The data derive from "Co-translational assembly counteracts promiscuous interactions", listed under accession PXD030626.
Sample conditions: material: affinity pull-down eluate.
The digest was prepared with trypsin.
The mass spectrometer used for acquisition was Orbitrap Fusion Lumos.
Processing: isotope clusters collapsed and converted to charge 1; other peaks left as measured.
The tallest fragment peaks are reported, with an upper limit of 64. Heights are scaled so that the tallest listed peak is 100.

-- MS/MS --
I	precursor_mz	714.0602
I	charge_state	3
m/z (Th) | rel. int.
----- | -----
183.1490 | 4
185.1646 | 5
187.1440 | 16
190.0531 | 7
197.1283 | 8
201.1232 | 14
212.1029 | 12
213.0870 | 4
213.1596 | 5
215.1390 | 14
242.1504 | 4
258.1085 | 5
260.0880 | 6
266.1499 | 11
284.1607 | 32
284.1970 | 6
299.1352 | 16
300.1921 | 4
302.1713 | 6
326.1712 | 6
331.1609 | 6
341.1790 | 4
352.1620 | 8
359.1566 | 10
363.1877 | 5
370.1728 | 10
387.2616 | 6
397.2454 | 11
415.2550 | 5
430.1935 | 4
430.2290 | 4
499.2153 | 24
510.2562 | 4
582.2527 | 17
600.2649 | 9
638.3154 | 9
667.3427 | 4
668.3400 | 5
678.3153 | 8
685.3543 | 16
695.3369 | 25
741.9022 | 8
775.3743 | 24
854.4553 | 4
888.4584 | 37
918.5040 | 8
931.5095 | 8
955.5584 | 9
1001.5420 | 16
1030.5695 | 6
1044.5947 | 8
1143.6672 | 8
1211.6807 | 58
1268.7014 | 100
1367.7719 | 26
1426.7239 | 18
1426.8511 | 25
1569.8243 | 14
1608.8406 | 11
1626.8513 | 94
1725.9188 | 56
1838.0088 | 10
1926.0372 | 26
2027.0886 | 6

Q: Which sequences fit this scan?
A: {"LTSLVGSDVGPLIIHQFSEK": 0.99}

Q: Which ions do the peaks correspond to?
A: 363.1877 y_3, 510.2562 y_4, 638.3154 y_5, 775.3743 y_6, 888.4584 y_7, 1001.5420 y_8, 1211.6807 y_10, 1268.7014 y_11, 1367.7719 y_12, 741.9022 y_13++, 1569.8243 y_14, 1626.8513 y_15, 1725.9188 y_16, 1926.0372 y_18, 2027.0886 y_19, 215.1390 b_2, 302.1713 b_3, 415.2550 b_4, 1608.8406 y_15-H2O, 197.1283 b_2-H2O, 284.1607 b_3-H2O, 397.2454 b_4-H2O, 854.4553 b_9-H2O, 187.1440 a_2, 387.2616 a_4, 185.1646 internal LV-CO, 201.1232 internal SL, 213.1596 internal LV, 260.0880 internal GSD, 300.1921 internal SLV, 359.1566 internal VGSD